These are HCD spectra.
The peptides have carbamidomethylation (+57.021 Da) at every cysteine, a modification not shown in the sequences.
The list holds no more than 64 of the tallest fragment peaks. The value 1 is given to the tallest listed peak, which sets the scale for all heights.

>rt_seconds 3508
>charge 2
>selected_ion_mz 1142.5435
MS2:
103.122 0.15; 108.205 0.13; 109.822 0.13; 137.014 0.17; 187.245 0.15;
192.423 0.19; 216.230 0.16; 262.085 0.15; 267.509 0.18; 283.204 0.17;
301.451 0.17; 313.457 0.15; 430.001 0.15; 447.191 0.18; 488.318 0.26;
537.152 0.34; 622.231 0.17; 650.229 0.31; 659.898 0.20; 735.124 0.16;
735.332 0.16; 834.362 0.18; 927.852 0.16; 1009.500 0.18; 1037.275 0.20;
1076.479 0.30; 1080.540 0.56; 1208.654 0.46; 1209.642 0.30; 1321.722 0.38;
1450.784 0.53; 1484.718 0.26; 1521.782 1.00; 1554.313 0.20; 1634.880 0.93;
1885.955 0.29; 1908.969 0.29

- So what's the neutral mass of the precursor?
  Mass (neutral) 2283.072 Da, computed as (m/z − 1.00728) × 2.

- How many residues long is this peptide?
  Length: 19 residues.

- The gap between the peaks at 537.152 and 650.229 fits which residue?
  The observed gap, 113.077, agrees with the residue mass of leucine or isoleucine (L/I), 113.084.

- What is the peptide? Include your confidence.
  NM[+15.9949]DCIIAEIKAQYDDIVTR
Estimated probability: 90%

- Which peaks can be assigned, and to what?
  262.085 [b2] | 488.318 [y4] | 537.152 [b4] | 622.231 [a5] | 650.229 [b5] | 834.362 [b7] | 1009.500 [y8] | 1076.479 [b9] | 1080.540 [y9] | 1321.722 [y11] | 1521.782 [y13] | 1634.880 [y14]

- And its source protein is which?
  Keratin, type II cuticular Hb6 (KRT86, O43790), residues 270 to 288 (other genes whose proteins hold it: 1).